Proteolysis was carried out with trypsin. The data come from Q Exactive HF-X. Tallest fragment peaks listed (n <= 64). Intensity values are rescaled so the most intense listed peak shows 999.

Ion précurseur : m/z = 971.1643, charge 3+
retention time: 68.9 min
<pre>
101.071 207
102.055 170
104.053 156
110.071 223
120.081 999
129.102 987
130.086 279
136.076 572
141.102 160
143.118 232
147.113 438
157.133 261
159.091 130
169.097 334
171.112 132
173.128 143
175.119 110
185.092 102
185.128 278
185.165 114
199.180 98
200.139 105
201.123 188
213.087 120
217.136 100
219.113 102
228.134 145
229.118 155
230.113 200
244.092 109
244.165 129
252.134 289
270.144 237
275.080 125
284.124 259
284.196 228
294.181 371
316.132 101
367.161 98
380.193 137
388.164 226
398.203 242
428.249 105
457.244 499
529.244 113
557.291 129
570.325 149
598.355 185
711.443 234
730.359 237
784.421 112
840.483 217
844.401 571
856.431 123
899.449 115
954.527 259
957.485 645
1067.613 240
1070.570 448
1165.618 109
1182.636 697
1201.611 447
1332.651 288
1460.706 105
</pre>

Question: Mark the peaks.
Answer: 101.071 -> Imm-Q | 102.055 -> Imm-E | 104.053 -> Imm-M | 120.081 -> Imm-F | 129.102 -> y(1)-H2O+ | 130.086 -> y(1)-NH3+ | 136.076 -> Imm-Y | 141.102 -> internal-PA-CO | 143.118 -> a(2)+ | 147.113 -> y(1)+ | 157.133 -> internal-AL-CO | 169.097 -> internal-PA | 171.112 -> b(2)+ | 185.092 -> internal-DP-CO | 185.128 -> internal-AL | 200.139 -> internal-NI-CO | 201.123 -> internal-ID-CO | 213.087 -> internal-DP | 228.134 -> internal-NI | 229.118 -> internal-ID | 230.113 -> internal-TQ | 244.092 -> internal-EN | 252.134 -> internal-PAT-H2O | 270.144 -> internal-PAT | 275.080 -> internal-NC[Carbamidomethyl] | 284.124 -> internal-DPA | 284.196 -> b(3)+ | 294.181 -> y(2)+ | 388.164 -> internal-LNC[Carbamidomethyl] | 398.203 -> internal-PATQ | 428.249 -> internal-IKDA | 457.244 -> y(3)+ | 529.244 -> internal-PATQM | 570.325 -> y(4)+ | 598.355 -> b(6)+ | 711.443 -> b(7)+ | 730.359 -> y(5)+ | 840.483 -> b(8)+ | 844.401 -> y(6)+ | 954.527 -> b(9)+ | 957.485 -> y(7)+ | 1067.613 -> b(10)+ | 1070.570 -> y(8)+ | 1165.618 -> b(11)-NH3+ | 1182.636 -> b(11)+ | 1201.611 -> y(9)+ | 1332.651 -> y(10)+ | 1460.706 -> y(11)+

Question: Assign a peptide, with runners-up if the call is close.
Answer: GLIKDALENIDPATQMMILNC[Carbamidomethyl]IYFK
Estimated confidence: very high
Alternatives: n/a

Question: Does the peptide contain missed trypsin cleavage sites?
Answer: The missed-cleavage count is 1, with no cut after K4.

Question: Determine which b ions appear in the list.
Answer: b2, b3, b6, b7, b8, b9, b10 and b11.

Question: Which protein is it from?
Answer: Heparin cofactor 2 (SERPIND1, P05546, Homo sapiens), residues 272 to 296.